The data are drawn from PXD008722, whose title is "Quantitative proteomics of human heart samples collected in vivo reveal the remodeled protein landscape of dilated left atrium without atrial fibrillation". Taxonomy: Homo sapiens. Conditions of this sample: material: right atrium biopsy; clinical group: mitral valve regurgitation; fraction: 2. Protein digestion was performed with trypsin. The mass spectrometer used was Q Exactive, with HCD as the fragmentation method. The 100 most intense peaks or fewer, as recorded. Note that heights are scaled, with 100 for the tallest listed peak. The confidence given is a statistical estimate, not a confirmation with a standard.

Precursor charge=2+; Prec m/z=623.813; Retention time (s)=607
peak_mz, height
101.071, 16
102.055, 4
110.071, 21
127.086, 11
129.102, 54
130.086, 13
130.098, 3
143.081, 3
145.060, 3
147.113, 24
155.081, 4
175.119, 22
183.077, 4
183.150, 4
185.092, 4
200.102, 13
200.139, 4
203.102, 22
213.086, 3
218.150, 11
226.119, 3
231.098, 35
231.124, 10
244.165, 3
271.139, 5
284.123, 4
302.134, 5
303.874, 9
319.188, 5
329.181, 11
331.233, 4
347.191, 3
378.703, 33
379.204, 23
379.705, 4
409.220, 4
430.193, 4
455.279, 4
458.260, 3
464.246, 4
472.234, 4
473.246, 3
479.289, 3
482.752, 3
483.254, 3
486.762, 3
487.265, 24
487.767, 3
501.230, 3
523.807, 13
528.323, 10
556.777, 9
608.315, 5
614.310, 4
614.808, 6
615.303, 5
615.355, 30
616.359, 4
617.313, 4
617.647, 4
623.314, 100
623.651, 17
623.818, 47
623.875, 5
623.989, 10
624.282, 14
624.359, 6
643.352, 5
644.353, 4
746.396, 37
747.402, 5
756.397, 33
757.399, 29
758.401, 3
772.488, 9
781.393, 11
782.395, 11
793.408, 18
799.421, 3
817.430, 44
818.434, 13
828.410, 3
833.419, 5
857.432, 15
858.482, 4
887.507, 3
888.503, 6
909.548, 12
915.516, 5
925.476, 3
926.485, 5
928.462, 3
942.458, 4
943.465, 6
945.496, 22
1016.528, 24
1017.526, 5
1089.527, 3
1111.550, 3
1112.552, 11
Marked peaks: y1 147.11; y2 244.17; y5 528.32; y6 615.36; y7 746.40; y8 817.43; y8^2 409.22; y9 945.50; y9^2 473.25; y10 1016.53; b2 231.10; b3 302.13; b4 430.19; b5 501.23; y1-18 129.10; y1-17 130.09; y8-18 799.42; y9-17 928.46; y9-18^2 464.25; b2-18 213.09; b3-18 284.12; a2 203.10; precursor-18^2 614.81; int. AQA 271.14; immonium Q 101.07; immonium E 102.06; y6 13C 616.36; y7 13C 747.40; y8 13C 818.43; y10 13C 1017.53
Likeliest peptide: TEAQAMSGARPK (confidence 99%)
Modifications: none; Molecular formula: C50H87N17O18S; Calculated monoisotopic mass: 1245.6136 Da; Bonds covered: 8 of 11; Source protein: G-protein coupled receptor-associated sorting protein 2 (GPRASP2, Q96D09); Location: 64-75; Species: Homo sapiens; Observed mass: 1245.611 Da